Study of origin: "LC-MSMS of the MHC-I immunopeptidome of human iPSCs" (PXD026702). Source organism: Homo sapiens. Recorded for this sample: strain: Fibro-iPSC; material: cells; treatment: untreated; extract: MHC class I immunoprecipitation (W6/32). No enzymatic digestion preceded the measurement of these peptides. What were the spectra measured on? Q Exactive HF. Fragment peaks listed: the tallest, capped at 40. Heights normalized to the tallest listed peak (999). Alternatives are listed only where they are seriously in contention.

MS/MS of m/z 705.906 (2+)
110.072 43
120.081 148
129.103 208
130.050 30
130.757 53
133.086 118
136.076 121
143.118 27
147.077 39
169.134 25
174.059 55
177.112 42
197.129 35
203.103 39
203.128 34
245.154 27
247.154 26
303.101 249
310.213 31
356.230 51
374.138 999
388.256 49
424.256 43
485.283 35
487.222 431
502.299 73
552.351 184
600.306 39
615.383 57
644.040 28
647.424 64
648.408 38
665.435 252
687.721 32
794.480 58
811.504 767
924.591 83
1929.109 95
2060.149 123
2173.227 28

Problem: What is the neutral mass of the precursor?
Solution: 1409.797 Da, found by subtracting 1.00728 from the m/z and multiplying the difference by 2.

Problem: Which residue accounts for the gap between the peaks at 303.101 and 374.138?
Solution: Delta = 71.037; match: alanine (A) (residue mass 71.037).

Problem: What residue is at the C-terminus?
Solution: It is glutamine (Q).

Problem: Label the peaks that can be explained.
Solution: 147.08 [y1 +Q] | 388.26 [y3 +KL] | 502.30 [y4 +N] | 615.38 [y5 +I] | 811.50 [y7 +PV] | 924.59 [y8 +I] | 174.06 [b1 +[Acetyl]-M] | 303.10 [b2 +E] | 374.14 [b3 +A] | 487.22 [b4 +L] | 600.31 [b5 +I] | 130.05 [y1-NH3] | 794.48 [y7-NH3] | 169.13 [int. PV-CO] | 197.13 [int. PV] | 310.21 [int. IPV] | 356.23 [int. INK] | 424.26 [int. PVIN] | 552.35 [int. PVINK] | 665.44 [int. PVINKL]

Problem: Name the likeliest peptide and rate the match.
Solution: [Acetyl]-MEALIPVINKLQ, near certain, 99%

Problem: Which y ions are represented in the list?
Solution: y1, y3, y4, y5, y7 and y8.

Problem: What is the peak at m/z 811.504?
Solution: At m/z 811.504 the ion is y7, which denotes the last 7 residues (PVINKLQ), charge 1+.

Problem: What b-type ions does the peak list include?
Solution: b1, b2, b3, b4 and b5.